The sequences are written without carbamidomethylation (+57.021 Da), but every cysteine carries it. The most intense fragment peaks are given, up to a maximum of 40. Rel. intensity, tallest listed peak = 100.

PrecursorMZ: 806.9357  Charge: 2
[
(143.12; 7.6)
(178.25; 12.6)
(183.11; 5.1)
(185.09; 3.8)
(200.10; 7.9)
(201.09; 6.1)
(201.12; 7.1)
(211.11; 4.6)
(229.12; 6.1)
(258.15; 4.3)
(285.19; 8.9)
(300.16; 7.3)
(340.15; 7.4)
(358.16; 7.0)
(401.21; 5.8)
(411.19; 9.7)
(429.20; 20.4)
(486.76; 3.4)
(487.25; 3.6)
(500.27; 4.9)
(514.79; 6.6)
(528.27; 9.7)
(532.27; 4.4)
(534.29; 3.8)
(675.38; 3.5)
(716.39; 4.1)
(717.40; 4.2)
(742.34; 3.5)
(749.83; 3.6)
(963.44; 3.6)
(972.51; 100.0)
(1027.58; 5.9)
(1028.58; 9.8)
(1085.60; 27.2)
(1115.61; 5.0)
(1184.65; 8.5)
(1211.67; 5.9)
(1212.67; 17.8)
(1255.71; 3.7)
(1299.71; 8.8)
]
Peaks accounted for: y6 675.38, y9 +PAE 972.51, y9^2+ 486.76, y10 +I 1085.60, y11 +V 1184.65, y12 +A 1255.71, b2 +EV 229.12, b3 +E 358.16, b4 +A 429.20, b5 +V 528.27, b2-18 211.11, b3-18 340.15, b4-18 411.19, a2 201.12, a5 500.27, int(EA) 201.09, int(VEA) 300.16, y9^2+ isotope 487.25
Possible peptides:
* EVEAVIPAENSVTVR (confidence 0.90)
Modifications: none; Intensity explained: 63%; Cleavages seen: 6 of 14; Neutral mass: 1611.857 Da; Residues whose order the peaks leave open: E1-V2, P7-E9, N10-R15
Likely interfering peptide: AAGISPSPTLAIDAQAK/2 at m/z 805.94, with b3 200.10, y5 532.27, y7 716.39, y10 1027.58, y12 1211.67

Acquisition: The biological material was derived from Moorella thermoacetica ATCC 39073. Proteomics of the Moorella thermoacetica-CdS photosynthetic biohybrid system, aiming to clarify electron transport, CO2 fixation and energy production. Proteins extracted with 1% SDS and 8 M urea, sonicated, trypsin digested, C18 spin column cleanup; EASY-nano-LC 1200 coupled to Orbitrap Fusion Lumos, DDA, label-free. The sample: strain: ATCC 39073. The digesting enzyme was trypsin. Instrument and fragmentation method: Orbitrap Fusion Lumos, HCD.